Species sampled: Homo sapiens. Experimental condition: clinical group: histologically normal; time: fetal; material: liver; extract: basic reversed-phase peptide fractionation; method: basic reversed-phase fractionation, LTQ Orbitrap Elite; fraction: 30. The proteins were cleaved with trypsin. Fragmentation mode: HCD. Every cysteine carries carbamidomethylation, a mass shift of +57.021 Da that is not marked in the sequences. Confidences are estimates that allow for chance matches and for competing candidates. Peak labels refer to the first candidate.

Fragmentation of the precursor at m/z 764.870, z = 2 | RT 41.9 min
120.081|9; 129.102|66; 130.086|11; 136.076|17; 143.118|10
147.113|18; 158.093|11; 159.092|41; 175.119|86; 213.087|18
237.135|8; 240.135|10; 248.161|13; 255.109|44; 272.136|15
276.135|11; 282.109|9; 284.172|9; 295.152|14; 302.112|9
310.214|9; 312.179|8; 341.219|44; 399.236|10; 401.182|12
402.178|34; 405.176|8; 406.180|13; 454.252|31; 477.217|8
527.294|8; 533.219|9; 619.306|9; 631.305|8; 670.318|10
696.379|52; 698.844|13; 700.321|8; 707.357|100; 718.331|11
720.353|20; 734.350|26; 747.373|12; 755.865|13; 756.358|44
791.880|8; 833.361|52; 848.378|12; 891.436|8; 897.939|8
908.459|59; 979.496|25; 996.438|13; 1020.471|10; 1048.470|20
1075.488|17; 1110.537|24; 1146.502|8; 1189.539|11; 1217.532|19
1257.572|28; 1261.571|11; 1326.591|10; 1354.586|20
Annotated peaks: F immonium 120.08 | y1-NH3 158.09 | y1 175.12 | int(PD) 213.09 | b2-NH3 255.11 | b2 272.14 | y2-NH3 295.15 | y2 312.18 | b3-NH3 402.18 | y4 454.25 | b4-NH3 533.22 | y6 696.38 | y12-NH3(2+) 698.84 | b6-H2O 700.32 | y12(2+) 707.36 | b6 718.33 | p-H2O(2+) 755.87 | p-NH3(2+) 756.36 | b7 833.36 | y8-NH3 891.44 | y8 908.46 | y9 979.50 | b9 1075.49 | y10 1110.54
Peptide call: DRFMAPDIEAAHR
Conf.: firm
Alternatives: none
Modifications: none | Cleavages seen: 10 of 12 | Protein match: Histidine ammonia-lyase (HAL, P42357) | Protein positions: 593-605 | Precursor neutral mass: 1527.725 Da | Residues the ladder does not order: I8-E9